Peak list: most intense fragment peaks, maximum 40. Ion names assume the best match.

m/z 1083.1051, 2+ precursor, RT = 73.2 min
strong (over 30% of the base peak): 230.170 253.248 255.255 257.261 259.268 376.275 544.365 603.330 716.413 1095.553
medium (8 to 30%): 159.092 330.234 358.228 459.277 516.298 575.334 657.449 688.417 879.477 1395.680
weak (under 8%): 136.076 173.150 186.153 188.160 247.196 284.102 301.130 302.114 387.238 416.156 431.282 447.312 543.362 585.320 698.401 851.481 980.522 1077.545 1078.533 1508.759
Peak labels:
- 376.28: y1 +K[TMT6plex]
- 447.31: y2 +A
- 544.37: y3 +P
- 657.45: y4 +L
- 358.23: b1 +[TMT6plex]-Q
- 459.28: b2 +T
- 516.30: b3 +G
- 603.33: b4 +S
- 716.41: b5 +L
- 879.48: b6 +Y
- 980.52: b7 +T
- 1095.55: b8 +D
- 1395.68: b10 +WN
- 1508.76: b11 +L
- 585.32: b4-H2O
- 698.40: b5-H2O
- 1077.55: b8-H2O
- 1078.53: b8-NH3
- 330.23: a1
- 431.28: a2
- 575.33: a4
- 688.42: a5
- 851.48: a6
- 301.13: internal-WN
- 302.11: internal-DW
- 416.16: internal-DWN
- 136.08: Imm-Y
- 159.09: Imm-W
- 230.17: intact tag
Peptide call: [TMT6plex]-QTGSLYTDWNLLPAK[TMT6plex] (0.99)
Modifications: a TMT 6/10/11-plex tag on the N-terminus and a TMT 6/10/11-plex tag on K15 | Calculated monoisotopic mass: 2164.1934 Da | Precursor mass error: +1.0 ppm | Bond coverage: 13 of 14 | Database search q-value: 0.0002 | Protein match: Calreticulin (KIW84_064128, A0A9D4WAS3) | Taxon: Pisum sativum

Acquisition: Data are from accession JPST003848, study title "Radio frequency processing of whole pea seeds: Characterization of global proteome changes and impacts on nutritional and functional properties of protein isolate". The specimen is from Lathyrus oleraceus subsp. oleraceus. Recorded for this sample: material: seed protein isolate. Proteolysis was carried out with trypsin. Note that the instrument was Q Exactive.